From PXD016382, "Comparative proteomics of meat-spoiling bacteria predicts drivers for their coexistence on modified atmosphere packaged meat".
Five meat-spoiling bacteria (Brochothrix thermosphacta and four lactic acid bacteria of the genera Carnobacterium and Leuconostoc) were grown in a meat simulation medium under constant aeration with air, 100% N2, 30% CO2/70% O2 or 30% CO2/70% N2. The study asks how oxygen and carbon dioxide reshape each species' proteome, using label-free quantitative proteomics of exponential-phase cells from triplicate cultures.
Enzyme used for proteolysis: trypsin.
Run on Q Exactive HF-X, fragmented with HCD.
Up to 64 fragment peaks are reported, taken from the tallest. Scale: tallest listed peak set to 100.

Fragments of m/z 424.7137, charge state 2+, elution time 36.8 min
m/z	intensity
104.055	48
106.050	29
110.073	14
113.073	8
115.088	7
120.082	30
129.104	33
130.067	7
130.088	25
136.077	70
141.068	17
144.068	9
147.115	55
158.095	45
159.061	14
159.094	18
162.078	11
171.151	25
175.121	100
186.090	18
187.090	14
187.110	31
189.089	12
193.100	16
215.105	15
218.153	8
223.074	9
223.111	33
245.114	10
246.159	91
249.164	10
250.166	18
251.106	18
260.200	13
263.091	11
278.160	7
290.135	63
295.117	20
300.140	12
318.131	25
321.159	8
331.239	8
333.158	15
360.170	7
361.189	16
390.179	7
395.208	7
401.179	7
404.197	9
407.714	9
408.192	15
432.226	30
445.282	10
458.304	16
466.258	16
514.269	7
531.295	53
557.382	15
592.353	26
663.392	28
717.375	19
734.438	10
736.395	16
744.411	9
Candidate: MWVAN(+0.98)AR
Confidence in the match: high
PTMs: deamidation on N5 | Elemental formula: C37H57N11O10S | Theoretical neutral mass: 847.4011 Da | Precursor mass error: +13.9 ppm | Neutral mass: 847.413 Da | Residues whose order the peaks leave open: none
Annotated peaks: 104.055: Imm-M; 158.095: y_1-NH3; 159.094: Imm-W; 175.121: y_1; 246.159: y_2; 290.135: a_2; 318.131: b_2; 361.189: y_3; 432.226: y_4; 514.269: y_5-NH3; 531.295: y_5; 717.375: y_6